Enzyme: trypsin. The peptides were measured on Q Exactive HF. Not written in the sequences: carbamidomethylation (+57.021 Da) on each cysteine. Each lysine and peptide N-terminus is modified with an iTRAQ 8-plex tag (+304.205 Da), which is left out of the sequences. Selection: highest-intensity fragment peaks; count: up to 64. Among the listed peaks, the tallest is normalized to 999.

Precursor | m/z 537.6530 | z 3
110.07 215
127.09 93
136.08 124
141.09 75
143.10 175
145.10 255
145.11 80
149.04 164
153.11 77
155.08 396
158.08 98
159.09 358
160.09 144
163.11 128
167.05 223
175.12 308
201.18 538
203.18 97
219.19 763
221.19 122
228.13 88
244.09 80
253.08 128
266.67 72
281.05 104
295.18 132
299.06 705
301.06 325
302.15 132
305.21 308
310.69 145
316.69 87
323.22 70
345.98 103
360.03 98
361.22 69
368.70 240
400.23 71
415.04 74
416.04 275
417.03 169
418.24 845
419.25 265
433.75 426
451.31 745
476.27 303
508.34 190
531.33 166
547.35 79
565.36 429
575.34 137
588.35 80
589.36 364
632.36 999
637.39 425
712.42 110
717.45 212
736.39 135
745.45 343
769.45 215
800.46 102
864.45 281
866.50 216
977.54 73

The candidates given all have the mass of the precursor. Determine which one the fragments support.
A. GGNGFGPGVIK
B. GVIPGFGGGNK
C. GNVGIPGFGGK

C, i.e. GNVGIPGFGGK.

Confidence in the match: 0.98
Peak assignments: 632.36 (b4), 451.31 (y1), 565.36 (y3), 433.75 (y6++), 745.45 (b5), 305.21 (whole tag), 476.27 (b2), 866.50 (y6), 769.45 (y5), 717.45 (a5), 508.34 (y2), 575.34 (b3), 302.15 (internal-PGF), 712.42 (y4), 547.35 (a3)
Probable second peptide in the scan: NLGM(+15.99)AGLWK/3 at m/z 538.64, with 589.36 (b3), 637.39 (y2), 736.39 (b4), 864.45 (b6), 977.54 (b7)